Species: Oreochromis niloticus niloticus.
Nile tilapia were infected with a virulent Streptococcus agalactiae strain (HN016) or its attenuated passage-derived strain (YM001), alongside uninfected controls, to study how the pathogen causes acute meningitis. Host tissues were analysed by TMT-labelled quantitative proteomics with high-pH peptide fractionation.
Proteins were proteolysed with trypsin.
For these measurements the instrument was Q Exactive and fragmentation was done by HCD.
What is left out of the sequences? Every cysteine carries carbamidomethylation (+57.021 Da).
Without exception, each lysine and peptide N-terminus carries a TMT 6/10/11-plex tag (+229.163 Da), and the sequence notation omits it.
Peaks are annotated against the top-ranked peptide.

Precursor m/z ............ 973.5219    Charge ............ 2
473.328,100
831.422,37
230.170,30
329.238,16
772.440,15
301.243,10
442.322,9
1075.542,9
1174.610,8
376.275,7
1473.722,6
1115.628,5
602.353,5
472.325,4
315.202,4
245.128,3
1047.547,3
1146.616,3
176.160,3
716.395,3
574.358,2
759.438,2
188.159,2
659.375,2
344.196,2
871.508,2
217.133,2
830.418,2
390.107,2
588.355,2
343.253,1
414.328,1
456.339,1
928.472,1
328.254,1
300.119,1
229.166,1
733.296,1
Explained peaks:
217.133,internal PF-CO
230.170,intact tag
245.128,internal PF
300.119,internal PSD
301.243,a1
329.238,b1
344.196,internal PFV
376.275,y1
390.107,internal CGGD
414.328,a2
442.322,b2
473.328,y2
574.358,a3
588.355,y3
602.353,b3
659.375,b4
716.395,b5
772.440,y5
831.422,b6
871.508,y6
928.472,b7
1047.547,a8
1075.542,b8
1115.628,y8
1146.616,a9
1174.610,b9
1473.722,b12
Shortlist: {"VLCGGDPFVPSDPK": 0.99}
Modified residues: only the fixed ones; Formula: C82[13C]8H142N18[15N]2O25S; Mass error: -4.7 ppm; Matched intensity: 93%; Bonds covered: 12 of 13; From protein: Aldehyde dehydrogenase 9 family, member A1a, tandem duplicate 2 (ALDH9A1, A0A669CND6); Residues: 364-377; Species: Oreochromis niloticus; Precursor neutral mass: 1945.029 Da